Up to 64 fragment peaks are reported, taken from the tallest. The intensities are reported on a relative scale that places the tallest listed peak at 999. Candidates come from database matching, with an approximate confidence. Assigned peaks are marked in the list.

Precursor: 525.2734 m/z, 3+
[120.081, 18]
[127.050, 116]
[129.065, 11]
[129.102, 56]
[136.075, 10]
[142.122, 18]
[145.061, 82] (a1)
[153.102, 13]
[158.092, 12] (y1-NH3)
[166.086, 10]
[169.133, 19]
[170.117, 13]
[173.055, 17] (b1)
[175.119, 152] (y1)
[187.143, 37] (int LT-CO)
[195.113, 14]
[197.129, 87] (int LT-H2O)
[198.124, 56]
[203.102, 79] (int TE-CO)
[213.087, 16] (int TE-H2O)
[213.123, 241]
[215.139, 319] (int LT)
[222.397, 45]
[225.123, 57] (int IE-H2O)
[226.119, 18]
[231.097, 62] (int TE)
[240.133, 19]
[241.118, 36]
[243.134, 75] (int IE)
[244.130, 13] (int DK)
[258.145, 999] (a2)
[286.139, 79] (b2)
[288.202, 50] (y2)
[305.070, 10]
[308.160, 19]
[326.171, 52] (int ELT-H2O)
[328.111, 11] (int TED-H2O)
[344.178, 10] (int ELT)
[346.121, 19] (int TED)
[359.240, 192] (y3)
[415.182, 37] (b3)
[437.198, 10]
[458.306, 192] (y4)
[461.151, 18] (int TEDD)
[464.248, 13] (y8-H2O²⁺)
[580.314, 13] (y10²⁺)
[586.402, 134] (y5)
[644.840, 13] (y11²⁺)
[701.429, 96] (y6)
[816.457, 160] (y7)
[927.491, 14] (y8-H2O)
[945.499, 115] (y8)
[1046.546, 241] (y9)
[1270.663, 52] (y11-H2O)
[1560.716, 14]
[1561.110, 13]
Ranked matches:
  (cam)-DIELTEDDKVALR 85%
  other 15%
Mods: carbamidomethylation on the N-terminus; Chemical formula: C66H112N18O26; Intensity explained: 82%; Bonds covered: 12 of 12; Measured neutral mass: 1572.798 Da; Stretches of unproven order: none

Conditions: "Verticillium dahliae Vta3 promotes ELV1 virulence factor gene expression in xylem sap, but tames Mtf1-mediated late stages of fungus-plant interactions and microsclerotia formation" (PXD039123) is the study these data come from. Source organism: Verticillium dahliae JR2. The study examines how the transcription factor Vta3 of the tomato wilt fungus Verticillium dahliae controls virulence genes and the regulator Mtf1. For proteomics, GFP-Trap pull-downs from the wild type, a free-GFP strain and a Vta3-GFP strain tested whether Mtf1 co-purifies with Vta3. Sample conditions: strain: JR2; material: mycelium; medium: potato dextrose medium; time: 5 days growth; extract: GFP-Trap pull-down eluate. The protease here was trypsin. Run on Q Exactive HF. Where isotope peaks gave a fragment's charge, it was converted to its singly charged m/z.